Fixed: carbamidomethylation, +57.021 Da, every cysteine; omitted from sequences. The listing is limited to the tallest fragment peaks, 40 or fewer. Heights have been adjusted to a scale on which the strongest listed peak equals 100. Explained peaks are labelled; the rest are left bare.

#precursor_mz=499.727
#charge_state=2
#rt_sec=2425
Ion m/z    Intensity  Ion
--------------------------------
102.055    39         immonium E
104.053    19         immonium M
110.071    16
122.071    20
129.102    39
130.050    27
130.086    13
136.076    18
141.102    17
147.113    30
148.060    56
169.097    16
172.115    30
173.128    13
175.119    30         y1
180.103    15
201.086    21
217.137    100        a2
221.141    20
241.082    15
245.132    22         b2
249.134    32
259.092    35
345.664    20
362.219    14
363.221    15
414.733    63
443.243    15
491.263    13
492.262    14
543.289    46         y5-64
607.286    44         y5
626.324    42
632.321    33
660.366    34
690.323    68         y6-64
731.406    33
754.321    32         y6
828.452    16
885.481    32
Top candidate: MLM(+15.99)GEVM(+15.99)R (prob. 90%)
Modifications: oxidation on M3 and oxidation on M7
Backbone bonds with an ion: 3 of 7
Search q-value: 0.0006
Protein match: V-type proton ATPase subunit D (Atp6v1d, P57746)
Residues: 56-63
Taxon: Mus musculus
Observed mass: 997.439 Da
Likely also present: IGPASQGLQK [z=2] - y1 147.113, y6 660.366, y7 731.406, y8 828.452, y9 885.481

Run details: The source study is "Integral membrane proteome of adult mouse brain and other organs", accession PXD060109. Species sampled: Mus musculus. Recorded for this sample: genotype: wild type; material: kidney; extract: integral membrane fraction (carbonate-extracted); time: adult. Peptides were produced with trypsin as the protease.